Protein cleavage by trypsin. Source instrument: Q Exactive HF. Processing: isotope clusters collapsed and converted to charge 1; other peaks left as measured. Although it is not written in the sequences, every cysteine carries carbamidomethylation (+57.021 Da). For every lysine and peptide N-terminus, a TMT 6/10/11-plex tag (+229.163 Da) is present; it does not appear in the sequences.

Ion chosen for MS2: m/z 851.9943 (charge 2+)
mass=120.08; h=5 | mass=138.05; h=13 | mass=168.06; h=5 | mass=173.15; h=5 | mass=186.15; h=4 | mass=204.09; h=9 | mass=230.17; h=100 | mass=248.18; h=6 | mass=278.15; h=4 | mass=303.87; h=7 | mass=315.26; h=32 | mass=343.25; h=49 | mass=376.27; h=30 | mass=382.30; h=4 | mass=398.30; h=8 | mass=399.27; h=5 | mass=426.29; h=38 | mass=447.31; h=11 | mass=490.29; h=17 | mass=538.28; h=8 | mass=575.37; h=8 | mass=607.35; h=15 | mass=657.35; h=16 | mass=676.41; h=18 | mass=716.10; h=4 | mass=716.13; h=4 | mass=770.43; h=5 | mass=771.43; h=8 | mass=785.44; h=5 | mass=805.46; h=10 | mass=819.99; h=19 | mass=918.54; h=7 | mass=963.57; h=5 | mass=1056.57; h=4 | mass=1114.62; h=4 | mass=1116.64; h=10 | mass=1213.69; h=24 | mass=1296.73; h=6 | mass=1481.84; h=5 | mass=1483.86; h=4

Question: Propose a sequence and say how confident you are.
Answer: LM(+15.99)PPTIETQAK, 0.99

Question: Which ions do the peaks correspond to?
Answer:
* 376.27 = y1
* 447.31 = y2
* 575.37 = y3
* 676.41 = y4
* 805.46 = y5
* 918.54 = y6
* 1116.64 = y8
* 1213.69 = y9
* 607.35 = y9(2+)
* 343.25 = b1
* 490.29 = b2
* 785.44 = b5
* 1296.73 = y10-64
* 426.29 = b2-64
* 963.57 = b7-64
* 315.26 = a1
* 819.99 = p-64(2+)
* 538.28 = internal-PPTIE
* 230.17 = whole tag

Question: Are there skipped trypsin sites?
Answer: Count: 0.

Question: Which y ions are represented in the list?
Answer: y1, y2, y3, y4, y5, y6, y8 and y9.